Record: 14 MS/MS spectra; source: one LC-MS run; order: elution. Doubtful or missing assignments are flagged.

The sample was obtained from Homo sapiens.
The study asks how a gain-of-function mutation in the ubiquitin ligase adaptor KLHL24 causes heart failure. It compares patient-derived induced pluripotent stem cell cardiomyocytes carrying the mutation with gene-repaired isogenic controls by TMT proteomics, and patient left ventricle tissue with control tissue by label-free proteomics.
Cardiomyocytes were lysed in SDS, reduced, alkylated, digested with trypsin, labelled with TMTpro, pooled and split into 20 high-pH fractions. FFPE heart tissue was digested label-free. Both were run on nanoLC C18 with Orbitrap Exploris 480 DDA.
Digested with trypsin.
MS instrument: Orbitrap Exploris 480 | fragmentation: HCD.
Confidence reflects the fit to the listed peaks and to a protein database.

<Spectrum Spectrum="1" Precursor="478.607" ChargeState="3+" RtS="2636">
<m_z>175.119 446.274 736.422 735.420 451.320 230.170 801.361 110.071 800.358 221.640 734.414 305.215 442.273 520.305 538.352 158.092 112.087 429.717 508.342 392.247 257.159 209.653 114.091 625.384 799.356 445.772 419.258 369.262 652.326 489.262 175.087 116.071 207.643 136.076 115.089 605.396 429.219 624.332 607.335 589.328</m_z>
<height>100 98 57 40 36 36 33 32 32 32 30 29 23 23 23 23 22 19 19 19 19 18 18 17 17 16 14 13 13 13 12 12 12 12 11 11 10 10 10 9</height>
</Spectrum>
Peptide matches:
* (+304.21)-SQSTTSSK(+304.21) | 0.90
Modified residues: a TMTpro tag on the N-terminus and a TMTpro tag on K8 | Organism: Homo sapiens | Neutral mass: 1432.799 Da
Ions assigned:
451.320	y(1)
305.215	whole tag
520.305	b(2)
538.352	y(2)
392.247	b(1)
625.384	y(3)
607.335	b(3)
589.328	b(3)-H2O

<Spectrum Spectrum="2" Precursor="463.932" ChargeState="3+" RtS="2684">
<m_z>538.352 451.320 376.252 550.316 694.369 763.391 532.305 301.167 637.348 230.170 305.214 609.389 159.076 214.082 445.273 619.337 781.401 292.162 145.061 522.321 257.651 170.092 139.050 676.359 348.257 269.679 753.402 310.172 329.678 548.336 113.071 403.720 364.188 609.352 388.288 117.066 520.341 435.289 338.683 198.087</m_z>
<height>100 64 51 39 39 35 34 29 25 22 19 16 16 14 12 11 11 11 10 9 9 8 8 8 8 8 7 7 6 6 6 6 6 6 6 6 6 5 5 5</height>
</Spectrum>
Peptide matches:
* (+304.21)-ASSSGSASK(+304.21) | 0.99
Modified residues: a TMTpro tag on the N-terminus and a TMTpro tag on K9 | Organism: Homo sapiens | Neutral mass: 1388.774 Da
Ions assigned:
538.352	y(2)
451.320	y(1)
376.252	b(1)
550.316	b(3)
694.369	b(5)
763.391	b(6)-H2O
532.305	b(3)-H2O
637.348	b(4)
305.214	whole tag
609.389	y(3)
159.076	int SA
445.273	b(2)-H2O
619.337	b(4)-H2O
781.401	b(6)
145.061	int SG
522.321	a(3)
676.359	b(5)-H2O
348.257	a(1)
269.679	y(2)++
753.402	a(6)
609.352	a(4)
117.066	int SG-CO
520.341	y(2)-H2O
435.289	a(2)

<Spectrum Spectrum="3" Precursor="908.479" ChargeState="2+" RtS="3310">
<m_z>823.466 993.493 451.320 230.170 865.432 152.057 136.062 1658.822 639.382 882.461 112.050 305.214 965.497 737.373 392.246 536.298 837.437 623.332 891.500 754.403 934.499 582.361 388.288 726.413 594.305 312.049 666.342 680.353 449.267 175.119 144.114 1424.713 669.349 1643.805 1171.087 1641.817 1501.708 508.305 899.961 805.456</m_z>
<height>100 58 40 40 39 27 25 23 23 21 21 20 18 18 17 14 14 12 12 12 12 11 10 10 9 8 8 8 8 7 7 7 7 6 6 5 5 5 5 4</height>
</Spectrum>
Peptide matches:
* (+304.21)-SGSSGGQQPSGMK(+304.21) | 0.99
Modified residues: a TMTpro tag on the N-terminus and a TMTpro tag on K13 | Organism: Homo sapiens | Neutral mass: 1814.943 Da
Ions assigned:
823.466	y(5)
993.493	b(8)
451.320	y(1)
865.432	b(7)
639.382	y(3)
305.214	whole tag
965.497	a(8)
737.373	b(6)
392.246	b(1)
536.298	b(3)
837.437	a(7)
623.332	b(4)
934.499	y(6)-NH3
582.361	y(2)
726.413	y(4)
680.353	b(5)
449.267	b(2)
1424.713	y(12)
508.305	a(3)
899.961	parent-NH3++
805.456	y(5)-H2O

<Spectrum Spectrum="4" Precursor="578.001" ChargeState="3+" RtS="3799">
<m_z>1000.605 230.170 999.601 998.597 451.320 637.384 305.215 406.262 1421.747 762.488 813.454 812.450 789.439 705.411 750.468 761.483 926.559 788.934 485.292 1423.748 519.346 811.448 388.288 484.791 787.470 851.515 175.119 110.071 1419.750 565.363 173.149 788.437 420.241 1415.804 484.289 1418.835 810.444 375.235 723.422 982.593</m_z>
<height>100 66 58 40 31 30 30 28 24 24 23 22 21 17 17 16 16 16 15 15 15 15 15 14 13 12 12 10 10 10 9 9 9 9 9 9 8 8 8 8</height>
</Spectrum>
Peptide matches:
* (+304.21)-K(+304.21)AYQEELSR | 0.90
Modified residues: a TMTpro tag on the N-terminus and a TMTpro tag on K1 | Organism: Homo sapiens | Neutral mass: 1730.981 Da
Ions assigned:
305.215	whole tag
175.119	y(1)
375.235	y(3)

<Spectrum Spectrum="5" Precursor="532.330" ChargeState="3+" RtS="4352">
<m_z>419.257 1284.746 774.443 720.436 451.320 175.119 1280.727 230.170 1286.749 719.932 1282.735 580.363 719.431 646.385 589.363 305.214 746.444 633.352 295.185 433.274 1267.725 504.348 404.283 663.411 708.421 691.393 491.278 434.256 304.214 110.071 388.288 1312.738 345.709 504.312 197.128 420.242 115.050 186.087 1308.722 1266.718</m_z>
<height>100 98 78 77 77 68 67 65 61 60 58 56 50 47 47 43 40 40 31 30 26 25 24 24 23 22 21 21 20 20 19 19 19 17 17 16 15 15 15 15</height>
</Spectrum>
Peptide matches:
* (+304.21)-QAELLEK(+304.21)R | 0.99
Modified residues: a TMTpro tag on the N-terminus and a TMTpro tag on K7 | Neutral mass: 1593.968 Da
Ions assigned:
175.119	y(1)
719.431	y(3)-NH3
305.214	whole tag
746.444	b(4)
633.352	b(3)
433.274	b(1)
304.214	y(2)++
504.312	b(2)
Probable co-eluting peptide: (+304.21)-NIGGQIQEK(+304.21), 3+, precursor 532.32. Ions: y(1) 451.320, y(2) 580.363, b(3) 589.363, b(4) 646.385, y(3) 708.421, b(5) 774.443

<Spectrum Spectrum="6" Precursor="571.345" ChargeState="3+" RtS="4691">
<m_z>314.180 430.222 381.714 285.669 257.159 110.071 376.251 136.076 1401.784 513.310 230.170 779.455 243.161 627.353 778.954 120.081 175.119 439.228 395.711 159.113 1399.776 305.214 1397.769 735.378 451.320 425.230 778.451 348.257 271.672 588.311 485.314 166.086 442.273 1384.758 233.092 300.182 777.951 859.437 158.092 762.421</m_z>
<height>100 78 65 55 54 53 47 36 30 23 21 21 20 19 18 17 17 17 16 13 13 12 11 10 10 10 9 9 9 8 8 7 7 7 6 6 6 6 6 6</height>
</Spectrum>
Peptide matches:
* (+304.21)-TLADRLEGTK(+304.21) | 0.60
* (+304.21)-HQLSLIRGNRGR isolated at M+1 | 0.10
Neutral mass: 1711.013 Da
Ions assigned, taking the likeliest candidate:
305.214	whole tag
451.320	y(1)

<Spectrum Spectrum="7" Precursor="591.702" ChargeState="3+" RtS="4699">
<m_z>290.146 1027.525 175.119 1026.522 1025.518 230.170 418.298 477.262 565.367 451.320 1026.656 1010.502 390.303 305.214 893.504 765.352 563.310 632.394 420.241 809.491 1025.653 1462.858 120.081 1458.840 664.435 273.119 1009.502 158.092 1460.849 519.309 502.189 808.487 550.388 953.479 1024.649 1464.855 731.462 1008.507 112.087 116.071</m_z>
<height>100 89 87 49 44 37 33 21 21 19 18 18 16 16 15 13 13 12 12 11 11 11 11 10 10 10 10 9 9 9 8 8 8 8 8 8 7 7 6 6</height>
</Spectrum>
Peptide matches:
* (+304.21)-LEEVK(+304.21)DK(+304.21) | 0.80
* (+304.21)-IEEVK(+304.21)DK(+304.21) | 0.05
Neutral mass: 1772.084 Da
Ions assigned, taking the likeliest candidate:
418.298	b(1)
451.320	y(1)
390.303	a(1)
305.214	whole tag

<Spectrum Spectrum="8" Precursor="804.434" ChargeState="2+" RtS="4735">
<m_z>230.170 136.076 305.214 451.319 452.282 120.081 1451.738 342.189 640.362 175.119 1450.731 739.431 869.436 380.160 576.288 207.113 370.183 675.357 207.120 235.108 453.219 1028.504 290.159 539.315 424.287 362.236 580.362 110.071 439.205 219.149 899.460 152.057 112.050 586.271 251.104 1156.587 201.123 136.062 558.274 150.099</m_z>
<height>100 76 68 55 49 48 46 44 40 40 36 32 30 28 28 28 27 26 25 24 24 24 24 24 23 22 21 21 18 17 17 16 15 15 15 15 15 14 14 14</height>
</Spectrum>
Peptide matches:
* (+304.21)-FSTVC(+57.02)EEK(+304.21) | 0.99
Modified residues: a TMTpro tag on the N-terminus, carbamidomethylation on C5 and a TMTpro tag on K8 | Organism: Homo sapiens | Neutral mass: 1606.853 Da
Ions assigned:
305.214	whole tag
451.319	y(1)
452.282	b(1)
120.081	imm(F)
640.362	b(3)
739.431	b(4)
869.436	y(4)
1028.504	b(6)
539.315	b(2)
424.287	a(1)
580.362	y(2)
899.460	b(5)
1156.587	y(7)

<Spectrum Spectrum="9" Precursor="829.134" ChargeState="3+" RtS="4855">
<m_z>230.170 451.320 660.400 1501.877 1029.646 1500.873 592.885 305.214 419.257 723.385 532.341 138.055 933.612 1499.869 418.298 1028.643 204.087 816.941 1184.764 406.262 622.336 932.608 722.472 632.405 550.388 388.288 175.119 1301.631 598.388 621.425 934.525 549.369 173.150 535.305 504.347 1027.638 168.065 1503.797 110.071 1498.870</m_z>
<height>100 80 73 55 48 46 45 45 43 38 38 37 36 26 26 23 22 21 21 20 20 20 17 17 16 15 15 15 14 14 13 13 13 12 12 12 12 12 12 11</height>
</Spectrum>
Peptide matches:
* (+304.21)-NLQPQGDEDPGK(+304.21)FK(+304.21) | 0.90
Modified residues: a TMTpro tag on the N-terminus, a TMTpro tag on K12 and a TMTpro tag on K14 | Organism: Homo sapiens | Neutral mass: 2484.380 Da
Ions assigned:
451.320	y(1)
660.400	b(3)
592.885	y(5)++
305.214	whole tag
419.257	b(1)
532.341	b(2)
1184.764	y(5)
632.405	a(3)
1301.631	b(9)
598.388	y(2)
504.347	a(2)

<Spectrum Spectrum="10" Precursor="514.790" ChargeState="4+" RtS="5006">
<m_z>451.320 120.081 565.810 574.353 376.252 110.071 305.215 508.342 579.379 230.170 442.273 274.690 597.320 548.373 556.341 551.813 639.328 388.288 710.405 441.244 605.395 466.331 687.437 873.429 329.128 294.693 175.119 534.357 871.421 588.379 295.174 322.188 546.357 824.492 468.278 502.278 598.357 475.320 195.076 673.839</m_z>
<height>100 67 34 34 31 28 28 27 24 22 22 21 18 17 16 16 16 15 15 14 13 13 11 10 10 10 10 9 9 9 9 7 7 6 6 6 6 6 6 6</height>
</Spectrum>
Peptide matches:
* (+304.21)-RPGEEGTVM(+15.99)SLAGK(+304.21) | 0.90
Modified residues: a TMTpro tag on the N-terminus, oxidation on M9 and a TMTpro tag on K14 | Organism: Homo sapiens | Neutral mass: 2055.131 Da
Ions assigned:
451.320	y(1)
565.810	b(8)++
305.215	whole tag
508.342	y(2)
579.379	y(3)
639.328	b(9)++
673.839	b(10)-H2O++

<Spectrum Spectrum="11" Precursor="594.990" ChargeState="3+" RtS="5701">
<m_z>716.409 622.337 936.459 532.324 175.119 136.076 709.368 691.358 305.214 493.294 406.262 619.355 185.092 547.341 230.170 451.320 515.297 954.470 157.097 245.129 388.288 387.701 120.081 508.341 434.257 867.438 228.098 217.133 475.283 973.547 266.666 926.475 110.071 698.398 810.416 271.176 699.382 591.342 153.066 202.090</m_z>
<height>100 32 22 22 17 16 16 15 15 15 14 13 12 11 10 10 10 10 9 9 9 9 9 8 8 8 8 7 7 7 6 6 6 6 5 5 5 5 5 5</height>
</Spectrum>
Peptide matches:
* (+304.21)-TSESTGSLPSPFLR | 0.99
Modified residues: a TMTpro tag on the N-terminus | Organism: Homo sapiens | Neutral mass: 1781.948 Da
Ions assigned:
716.409	y(6)
622.337	b(3)
936.459	b(7)-H2O
532.324	y(4)
175.119	y(1)
709.368	b(4)
691.358	b(4)-H2O
305.214	whole tag
493.294	b(2)
406.262	b(1)
619.355	y(5)
185.092	int PS
515.297	y(4)-NH3
954.470	b(7)
157.097	int PS-CO
245.129	int PF
120.081	imm(F)
867.438	b(6)
217.133	int PF-CO
475.283	b(2)-H2O
973.547	y(9)
266.666	y(4)++
926.475	a(7)
698.398	y(6)-H2O
810.416	b(5)
271.176	y(2)-NH3
699.382	y(6)-NH3

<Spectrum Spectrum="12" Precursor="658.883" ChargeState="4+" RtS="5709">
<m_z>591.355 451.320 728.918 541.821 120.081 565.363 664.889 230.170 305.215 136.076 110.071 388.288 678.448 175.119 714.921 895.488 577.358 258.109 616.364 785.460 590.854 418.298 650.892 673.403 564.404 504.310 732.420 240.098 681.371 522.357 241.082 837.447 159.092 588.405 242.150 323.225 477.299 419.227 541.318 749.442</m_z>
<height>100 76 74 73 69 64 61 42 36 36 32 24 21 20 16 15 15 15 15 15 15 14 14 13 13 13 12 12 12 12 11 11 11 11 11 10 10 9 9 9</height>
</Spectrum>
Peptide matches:
* (+304.21)-K(+304.21)SEEVFQLQEQINK(+304.21) | 0.99
Modified residues: a TMTpro tag on the N-terminus, a TMTpro tag on K1 and a TMTpro tag on K14 | Organism: Homo sapiens | Neutral mass: 2631.503 Da
Ions assigned:
591.355	b(5)++
451.320	y(1)
728.918	b(7)++
541.821	b(4)++
120.081	imm(F)
565.363	y(2)
664.889	b(6)++
305.215	whole tag
678.448	y(3)
258.109	int QE
785.460	b(8)++
240.098	int QE-H2O
242.150	int QL
477.299	b(3)++

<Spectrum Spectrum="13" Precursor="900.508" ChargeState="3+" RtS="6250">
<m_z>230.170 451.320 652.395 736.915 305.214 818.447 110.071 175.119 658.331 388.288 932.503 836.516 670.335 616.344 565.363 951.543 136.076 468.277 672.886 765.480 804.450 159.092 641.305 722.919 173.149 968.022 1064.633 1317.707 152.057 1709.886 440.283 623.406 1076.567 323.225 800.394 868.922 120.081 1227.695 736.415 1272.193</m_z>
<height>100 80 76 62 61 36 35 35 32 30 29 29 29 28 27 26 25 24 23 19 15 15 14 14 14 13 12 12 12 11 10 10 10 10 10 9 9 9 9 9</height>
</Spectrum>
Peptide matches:
* (+304.21)-YSDK(+304.21)ELQYIDAISNK(+304.21) | 0.99
Modified residues: a TMTpro tag on the N-terminus, a TMTpro tag on K4 and a TMTpro tag on K15 | Organism: Homo sapiens | Neutral mass: 2698.502 Da
Ions assigned:
451.320	y(1)
652.395	y(3)
736.915	b(7)++
305.214	whole tag
818.447	b(8)++
932.503	b(10)++
836.516	y(5)
670.335	b(3)
616.344	b(5)++
565.363	y(2)
951.543	y(6)
136.076	imm(Y)
468.277	b(1)
672.886	b(6)++
765.480	y(4)
968.022	b(11)++
1064.633	y(7)
440.283	a(1)
1227.695	y(8)

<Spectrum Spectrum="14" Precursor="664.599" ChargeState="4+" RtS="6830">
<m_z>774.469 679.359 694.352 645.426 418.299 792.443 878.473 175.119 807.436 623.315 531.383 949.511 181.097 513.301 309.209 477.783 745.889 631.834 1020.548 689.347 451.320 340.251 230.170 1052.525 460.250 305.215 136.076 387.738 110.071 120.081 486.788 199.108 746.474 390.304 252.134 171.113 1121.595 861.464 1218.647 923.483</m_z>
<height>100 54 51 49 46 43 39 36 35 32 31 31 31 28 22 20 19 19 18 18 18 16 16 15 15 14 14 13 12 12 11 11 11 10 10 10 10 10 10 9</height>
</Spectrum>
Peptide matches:
* (+304.21)-TGSELMEILDGMDQSHRK(+304.21) | 0.90
Modified residues: a TMTpro tag on the N-terminus and a TMTpro tag on K18 | Organism: Homo sapiens | Neutral mass: 2654.367 Da
Ions assigned:
679.359	b(4)
792.443	b(5)
623.315	y(8)-NH3++
745.889	y(10)++
631.834	y(8)++
689.347	y(9)++
451.320	y(1)
1052.525	b(7)
305.215	whole tag
110.071	imm(H)
923.483	b(6)
Probable co-eluting peptide: (+304.21)-IINEPTAAAIAYGLDR, 3+, precursor 664.71. Ions: y(1) 175.119, y(4) 460.250, b(2) 531.383, b(3) 645.426, y(6) 694.352, b(4) 774.469, y(7) 807.436, y(8) 878.473, y(9) 949.511, y(10) 1020.548, y(11) 1121.595, y(12) 1218.647